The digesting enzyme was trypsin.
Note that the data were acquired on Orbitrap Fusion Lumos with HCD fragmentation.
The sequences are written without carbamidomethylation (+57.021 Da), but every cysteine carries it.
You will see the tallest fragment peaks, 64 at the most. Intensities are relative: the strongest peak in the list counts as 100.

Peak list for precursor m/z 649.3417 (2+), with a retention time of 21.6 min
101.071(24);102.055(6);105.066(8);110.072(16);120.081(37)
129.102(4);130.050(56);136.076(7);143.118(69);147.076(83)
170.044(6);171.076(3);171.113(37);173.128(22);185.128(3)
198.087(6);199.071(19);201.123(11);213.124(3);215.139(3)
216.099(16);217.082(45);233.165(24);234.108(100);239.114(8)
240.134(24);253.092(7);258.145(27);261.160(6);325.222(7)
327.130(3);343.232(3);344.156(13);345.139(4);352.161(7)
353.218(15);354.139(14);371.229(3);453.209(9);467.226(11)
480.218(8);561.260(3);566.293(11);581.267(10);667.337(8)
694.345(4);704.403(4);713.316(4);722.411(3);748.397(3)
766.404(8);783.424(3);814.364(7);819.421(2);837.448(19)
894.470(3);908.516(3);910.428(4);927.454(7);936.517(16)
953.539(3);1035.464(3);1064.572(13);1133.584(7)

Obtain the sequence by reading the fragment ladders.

Taking the precursor at m/z 649.3417 with its charge of 2+, we get a neutral mass of 1296.669 Da.

y series, C-terminal residue first, counted from water plus a proton (19.018):
y1 147.076: +128.058 = Q
y2 234.108: +87.032 = S
y ion 713.316: +479.208 = an unread stretch
y ion 814.364: +101.048 = T
y ion 927.454: +113.090 = L/I
Step from the last y ion to MH+: 370.22 = an unread stretch

b ladder from the N-terminus, baseline proton = 1.007:
b2 171.113: +170.106 = a mass that would fit A + V, or G + L/I
b3 258.145: +87.032 = S
b4 371.229: +113.084 = L/I
b ion 837.448: +466.219 = an unread stretch
b ion 936.517: +99.069 = V
b ion 1064.572: +128.055 = Q
Taking water and the last b ion from MH+ leaves 215.09 = a mass that would fit N + T, or Q + S

Given the precursor mass, the b ion at 837.448 and the y ion at 713.316 break bonds that are 252.08 apart: a mass that would fit D + H

That gives (170.106 Da)SLLT(252.08 Da)VQSQ; these steps do not settle the rest. L stands for leucine or isoleucine, which have the same mass.

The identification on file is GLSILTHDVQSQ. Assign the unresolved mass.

170.106 Da is GL, whose residues add up to 170.106.
252.08 Da is HD, whose residues add up to 252.086.
Whole peptide: calculated 1296.667 Da, measured 1296.669.

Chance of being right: 99%
Assignments: 101.071: immonium Q; 110.072: immonium H; 130.050: y1-NH3+; 143.118: a2+; 147.076: y1+; 171.113: b2+; 173.128: int LS-CO; 201.123: int LS; 215.139: int LT; 216.099: y2-H2O+; 217.082: y2-NH3+; 234.108: y2+; 239.114: int TH; 240.134: b3-H2O+; 253.092: int HD; 258.145: b3+; 343.232: a4+; 344.156: y3-H2O+; 345.139: y3-NH3+; 352.161: int HDV; 353.218: b4-H2O+; 354.139: int THD; 371.229: b4+; 453.209: int THDV; 467.226: int LTHD; 480.218: int HDVQ; 704.403: b7-H2O+; 713.316: y6+; 814.364: y7+; 837.448: b8+; 908.516: a9+; 910.428: y8-NH3+; 927.454: y8+; 936.517: b9+; 1064.572: b10+; 1133.584: b11-H2O+